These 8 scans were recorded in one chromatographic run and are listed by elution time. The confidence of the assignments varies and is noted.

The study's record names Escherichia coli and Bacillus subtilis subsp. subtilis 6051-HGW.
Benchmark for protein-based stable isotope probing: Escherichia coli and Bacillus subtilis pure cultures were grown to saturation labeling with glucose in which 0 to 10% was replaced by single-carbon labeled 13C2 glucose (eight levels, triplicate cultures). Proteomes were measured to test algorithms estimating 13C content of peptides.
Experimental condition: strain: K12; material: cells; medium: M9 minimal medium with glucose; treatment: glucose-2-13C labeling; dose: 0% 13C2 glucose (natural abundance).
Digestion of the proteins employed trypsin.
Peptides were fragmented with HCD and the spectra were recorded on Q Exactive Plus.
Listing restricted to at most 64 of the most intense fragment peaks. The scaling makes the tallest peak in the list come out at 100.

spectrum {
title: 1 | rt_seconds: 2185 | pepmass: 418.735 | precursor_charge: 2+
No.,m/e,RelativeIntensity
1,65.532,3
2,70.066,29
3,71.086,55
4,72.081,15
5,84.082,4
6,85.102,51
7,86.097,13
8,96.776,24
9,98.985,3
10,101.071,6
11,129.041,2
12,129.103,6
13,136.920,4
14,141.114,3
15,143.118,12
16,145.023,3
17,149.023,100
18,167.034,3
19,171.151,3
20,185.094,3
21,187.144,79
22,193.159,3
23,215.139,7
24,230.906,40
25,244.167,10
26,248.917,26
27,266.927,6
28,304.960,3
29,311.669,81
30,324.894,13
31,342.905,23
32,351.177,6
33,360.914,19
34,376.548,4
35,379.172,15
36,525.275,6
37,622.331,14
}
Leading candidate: TLPSGHPK (probable)
PTMs: none
Peak identities: 311.669 y6++, 187.144 a2, 70.066 P immonium, 379.172 PSGH internal, 622.331 y6, 86.097 L/I immonium, 244.167 y2, 215.139 b2, 129.103 y1-H2O, 525.275 y5, 84.082 K-NH3 immonium

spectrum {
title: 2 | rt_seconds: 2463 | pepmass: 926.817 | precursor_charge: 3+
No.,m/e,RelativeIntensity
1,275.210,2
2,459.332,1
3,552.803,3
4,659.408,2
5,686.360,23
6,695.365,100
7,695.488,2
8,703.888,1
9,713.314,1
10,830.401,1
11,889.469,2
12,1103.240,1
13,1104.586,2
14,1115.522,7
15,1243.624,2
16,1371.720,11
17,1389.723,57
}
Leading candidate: DVLIFNFPM(ox)AKPFWHILSFFHR (uncertain)
Peak identities: 695.365 b12++, 1389.723 b12, 686.360 b12-H2O++, 1371.720 b12-H2O

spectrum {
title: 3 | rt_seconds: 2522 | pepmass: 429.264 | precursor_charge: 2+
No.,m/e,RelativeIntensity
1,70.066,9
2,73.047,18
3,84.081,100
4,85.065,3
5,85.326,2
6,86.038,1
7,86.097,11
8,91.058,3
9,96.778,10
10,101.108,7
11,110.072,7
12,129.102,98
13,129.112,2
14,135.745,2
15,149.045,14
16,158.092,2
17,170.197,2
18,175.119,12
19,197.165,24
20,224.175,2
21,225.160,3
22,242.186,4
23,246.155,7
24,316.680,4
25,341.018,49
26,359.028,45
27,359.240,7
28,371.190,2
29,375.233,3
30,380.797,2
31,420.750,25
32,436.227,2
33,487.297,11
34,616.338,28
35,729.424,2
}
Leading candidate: KIEQIAR (secure)
PTMs: none
Peak identities: 84.081 K-NH3 immonium, 616.338 y5, 420.750 p-NH3++, 175.119 y1, 86.097 L/I immonium, 487.297 y4, 246.155 y2, 359.240 y3, 101.108 a1, 242.186 b2, 225.160 b2-NH3, 158.092 y1-NH3, 129.112 R immonium, 729.424 y6, 371.190 IEQ internal, 224.175 b2-H2O

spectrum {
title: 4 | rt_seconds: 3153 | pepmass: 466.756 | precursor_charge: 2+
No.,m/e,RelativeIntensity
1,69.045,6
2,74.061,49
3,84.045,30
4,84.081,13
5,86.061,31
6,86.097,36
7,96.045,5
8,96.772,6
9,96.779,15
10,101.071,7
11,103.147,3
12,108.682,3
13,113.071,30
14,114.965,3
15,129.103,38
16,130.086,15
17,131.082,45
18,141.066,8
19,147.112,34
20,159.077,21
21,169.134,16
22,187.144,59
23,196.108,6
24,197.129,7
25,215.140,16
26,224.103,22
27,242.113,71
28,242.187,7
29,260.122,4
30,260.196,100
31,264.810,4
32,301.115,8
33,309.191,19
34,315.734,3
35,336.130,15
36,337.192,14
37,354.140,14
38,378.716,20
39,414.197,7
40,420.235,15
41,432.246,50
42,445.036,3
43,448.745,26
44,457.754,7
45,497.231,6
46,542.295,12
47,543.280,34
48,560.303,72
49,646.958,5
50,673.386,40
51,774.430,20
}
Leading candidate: GTTLQGDLK (secure)
PTMs: none
Peak identities: 260.196 y2, 560.303 y5, 242.113 b3-H2O, 187.144 TL-CO internal, 432.246 y4, 74.061 T immonium, 131.082 a2, 673.386 y6, 129.103 y1-H2O, 86.097 L/I immonium, 147.112 y1, 543.280 y5-NH3, 84.045 Q-NH3 immonium, 159.077 b2, 774.430 y7, 378.716 y7-H2O++, 215.140 TL internal, 130.086 y1-NH3, 337.192 y6++, 84.081 K-NH3 immonium, 542.295 y5-H2O, 141.066 b2-H2O, 301.115 QGD internal, 414.197 LQGD internal, 197.129 TL-H2O internal, 101.071 Q immonium, 457.754 p-H2O++, 242.187 y2-H2O, 260.122 b3

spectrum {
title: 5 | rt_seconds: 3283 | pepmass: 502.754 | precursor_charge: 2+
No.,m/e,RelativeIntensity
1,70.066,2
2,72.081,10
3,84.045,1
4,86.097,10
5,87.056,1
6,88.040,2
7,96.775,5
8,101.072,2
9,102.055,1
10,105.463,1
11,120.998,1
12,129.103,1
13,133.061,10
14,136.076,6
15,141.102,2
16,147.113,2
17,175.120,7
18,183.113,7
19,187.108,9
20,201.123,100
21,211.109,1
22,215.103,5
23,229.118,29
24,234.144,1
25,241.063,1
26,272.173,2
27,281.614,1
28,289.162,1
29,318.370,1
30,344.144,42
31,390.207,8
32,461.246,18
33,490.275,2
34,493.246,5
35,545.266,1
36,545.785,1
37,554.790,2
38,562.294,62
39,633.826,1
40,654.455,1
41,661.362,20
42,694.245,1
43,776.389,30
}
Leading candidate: DLDVTATNR (secure)
PTMs: none
Peak identities: 201.123 a2, 562.294 y5, 344.144 b3, 776.389 y7, 229.118 b2, 661.362 y6, 461.246 y4, 72.081 V immonium, 86.097 L/I immonium, 187.108 DV-CO internal, 390.207 y3, 175.120 y1, 215.103 DV internal, 88.040 a1, 211.109 b2-H2O, 545.266 y5-NH3, 289.162 y2, 87.056 N immonium

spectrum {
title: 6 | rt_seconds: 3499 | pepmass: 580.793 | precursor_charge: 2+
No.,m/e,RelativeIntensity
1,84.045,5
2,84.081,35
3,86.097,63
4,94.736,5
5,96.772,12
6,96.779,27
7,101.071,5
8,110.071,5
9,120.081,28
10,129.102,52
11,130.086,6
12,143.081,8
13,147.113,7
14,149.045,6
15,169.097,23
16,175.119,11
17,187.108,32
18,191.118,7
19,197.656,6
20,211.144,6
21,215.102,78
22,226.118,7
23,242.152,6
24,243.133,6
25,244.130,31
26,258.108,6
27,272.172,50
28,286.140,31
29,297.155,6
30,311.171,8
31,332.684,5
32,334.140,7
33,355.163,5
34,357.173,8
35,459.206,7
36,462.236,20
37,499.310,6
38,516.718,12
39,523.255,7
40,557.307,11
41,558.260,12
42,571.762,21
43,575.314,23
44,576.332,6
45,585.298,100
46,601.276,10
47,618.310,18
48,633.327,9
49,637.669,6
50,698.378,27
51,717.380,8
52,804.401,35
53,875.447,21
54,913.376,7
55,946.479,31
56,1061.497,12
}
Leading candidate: VDAASVQLDDK (secure)
PTMs: none
Peak identities: 215.102 b2, 86.097 L/I immonium, 129.102 y1-H2O, 804.401 y7, 84.081 K-NH3 immonium, 187.108 a2, 244.130 y2-H2O, 286.140 b3, 946.479 y9, 875.447 y8, 618.310 y5, 1061.497 y10, 601.276 y5-NH3, 357.173 b4, 717.380 y6, 147.113 y1, 258.108 DAA internal, 130.086 y1-NH3, 101.071 Q immonium, 84.045 Q-NH3 immonium

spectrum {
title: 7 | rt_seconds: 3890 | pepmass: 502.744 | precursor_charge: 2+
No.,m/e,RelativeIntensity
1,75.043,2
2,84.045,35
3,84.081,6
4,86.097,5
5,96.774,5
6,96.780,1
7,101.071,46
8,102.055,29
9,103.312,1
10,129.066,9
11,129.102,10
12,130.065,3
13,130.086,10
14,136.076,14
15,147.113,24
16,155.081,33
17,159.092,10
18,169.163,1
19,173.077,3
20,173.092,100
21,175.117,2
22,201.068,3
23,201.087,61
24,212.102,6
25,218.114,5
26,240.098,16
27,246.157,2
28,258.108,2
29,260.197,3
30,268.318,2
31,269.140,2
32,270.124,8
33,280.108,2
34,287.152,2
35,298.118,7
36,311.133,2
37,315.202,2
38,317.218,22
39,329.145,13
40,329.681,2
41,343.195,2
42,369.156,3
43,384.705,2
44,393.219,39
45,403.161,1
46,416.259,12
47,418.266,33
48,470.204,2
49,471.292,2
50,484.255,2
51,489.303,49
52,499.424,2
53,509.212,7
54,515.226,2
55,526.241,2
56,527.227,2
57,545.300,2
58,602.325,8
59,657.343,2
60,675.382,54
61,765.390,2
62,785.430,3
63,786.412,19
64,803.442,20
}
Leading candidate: (pyro)-QQYGEGLAR (probable)
PTMs: cyclisation to pyroglutamate on the N-terminus
Peak identities: 101.071 Q immonium, 84.045 a1, 102.055 E immonium, 240.098 b2, 136.076 Y immonium, 416.259 y4, 602.325 y6, 212.102 a2, 86.097 L/I immonium, 545.300 y5, 175.117 y1, 246.157 y2, 765.390 y7, 403.161 b3
Likely interfering peptide: AEQWATGLK (2+, m/z 502.26): 147.113 y1, 201.087 b2, 260.197 y2, 317.218 y3, 329.145 b3, 418.266 y4, 489.303 y5, 515.226 b4, 675.382 y6, 803.442 y7

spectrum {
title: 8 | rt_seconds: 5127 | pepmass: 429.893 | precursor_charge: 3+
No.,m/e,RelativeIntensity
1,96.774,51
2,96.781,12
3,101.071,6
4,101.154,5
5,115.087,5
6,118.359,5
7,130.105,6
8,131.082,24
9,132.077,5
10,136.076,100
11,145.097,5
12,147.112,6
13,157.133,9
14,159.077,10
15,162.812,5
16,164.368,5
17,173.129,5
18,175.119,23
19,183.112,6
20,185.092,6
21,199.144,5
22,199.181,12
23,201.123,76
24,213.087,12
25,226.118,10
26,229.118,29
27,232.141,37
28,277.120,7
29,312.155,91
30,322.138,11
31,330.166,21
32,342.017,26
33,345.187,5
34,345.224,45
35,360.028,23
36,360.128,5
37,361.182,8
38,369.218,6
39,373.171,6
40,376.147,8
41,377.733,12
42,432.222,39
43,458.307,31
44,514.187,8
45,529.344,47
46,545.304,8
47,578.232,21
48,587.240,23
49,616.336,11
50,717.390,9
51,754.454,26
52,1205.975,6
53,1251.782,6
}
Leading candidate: SAYPDPQALIGR (secure)
PTMs: none
Peak identities: 136.076 Y immonium, 529.344 y5, 345.224 y3, 232.141 y2, 458.307 y4, 754.454 y7, 131.082 a2, 175.119 y1, 377.733 y7++, 322.138 b3, 159.077 b2, 376.147 YPD internal, 101.071 Q immonium, 369.218 y7-NH3++